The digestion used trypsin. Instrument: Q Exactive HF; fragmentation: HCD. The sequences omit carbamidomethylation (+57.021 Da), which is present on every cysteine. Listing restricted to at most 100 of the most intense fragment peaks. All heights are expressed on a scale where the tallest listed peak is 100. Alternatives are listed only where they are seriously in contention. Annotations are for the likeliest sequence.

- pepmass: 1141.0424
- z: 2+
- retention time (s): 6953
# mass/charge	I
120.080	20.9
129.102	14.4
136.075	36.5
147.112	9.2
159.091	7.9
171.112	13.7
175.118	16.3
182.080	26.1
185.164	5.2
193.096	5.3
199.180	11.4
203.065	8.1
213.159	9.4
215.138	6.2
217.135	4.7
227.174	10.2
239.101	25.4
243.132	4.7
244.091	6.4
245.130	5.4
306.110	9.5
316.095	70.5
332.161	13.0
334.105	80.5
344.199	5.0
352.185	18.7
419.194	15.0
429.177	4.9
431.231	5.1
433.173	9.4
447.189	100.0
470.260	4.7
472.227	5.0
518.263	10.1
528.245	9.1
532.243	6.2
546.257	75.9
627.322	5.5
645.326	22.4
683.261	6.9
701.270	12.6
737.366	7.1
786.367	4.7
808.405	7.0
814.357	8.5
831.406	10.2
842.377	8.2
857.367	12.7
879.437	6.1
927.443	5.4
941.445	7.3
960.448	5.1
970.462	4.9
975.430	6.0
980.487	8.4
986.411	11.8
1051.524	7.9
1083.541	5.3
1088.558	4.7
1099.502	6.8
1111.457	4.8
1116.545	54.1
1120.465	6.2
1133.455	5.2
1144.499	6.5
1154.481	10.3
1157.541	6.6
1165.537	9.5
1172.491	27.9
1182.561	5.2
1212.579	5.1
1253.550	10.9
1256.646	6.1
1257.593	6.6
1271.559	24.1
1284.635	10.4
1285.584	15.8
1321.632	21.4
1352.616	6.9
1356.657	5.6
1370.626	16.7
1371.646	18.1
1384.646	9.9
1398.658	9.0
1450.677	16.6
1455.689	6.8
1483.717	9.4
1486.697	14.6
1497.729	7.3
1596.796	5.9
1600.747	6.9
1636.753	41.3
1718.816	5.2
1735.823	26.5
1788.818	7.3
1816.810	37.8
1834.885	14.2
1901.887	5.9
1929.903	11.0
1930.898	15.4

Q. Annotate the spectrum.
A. 182.080 y1, 239.101 y2, 352.185 y3, 1165.537 y12, 1321.632 y13, 1450.677 y14, 1636.753 y15, 1735.823 y16, 1834.885 y17, 203.065 b2, 334.105 b3, 447.189 b4, 546.257 b5, 645.326 b6, 831.406 b7, 960.448 b8, 1116.545 b9, 1284.635 b11, 1486.697 b13, 1600.747 b15, 1816.810 b17, 1929.903 b18, 316.095 b3-H2O, 429.177 b4-H2O, 528.245 b5-H2O, 306.110 a3, 419.194 a4, 518.263 a5, 1088.558 a9, 1256.646 a11, 1788.818 a17, 1901.887 a18, 171.112 internal LG, 185.164 internal IV-CO, 199.180 internal IL-CO, 213.159 internal IV, 215.138 internal EI-CO, 217.135 internal MI-CO, 227.174 internal IL, 243.132 internal EI, 245.130 internal MI, 332.161 internal SMI, 344.199 internal MIV, 431.231 internal SMIV, 472.227 internal WER, 136.075 Y immonium, 159.091 W immonium, 1930.898 b18 13C

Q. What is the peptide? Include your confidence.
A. DSMIVVWERPASDGGSEILGY 0.99

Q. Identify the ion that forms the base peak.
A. Peak m/z 447.189 -> b4: the first 4 residues (DSMI), charge 1+.

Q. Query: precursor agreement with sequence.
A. The expected m/z is 1141.0439, making the error -1.3 ppm.

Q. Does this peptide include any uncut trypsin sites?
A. None present.

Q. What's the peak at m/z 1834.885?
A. The annotation at m/z 1834.885 is y17, which stands for the last 17 residues (VVWERPASDGGSEILGY), charge 1+.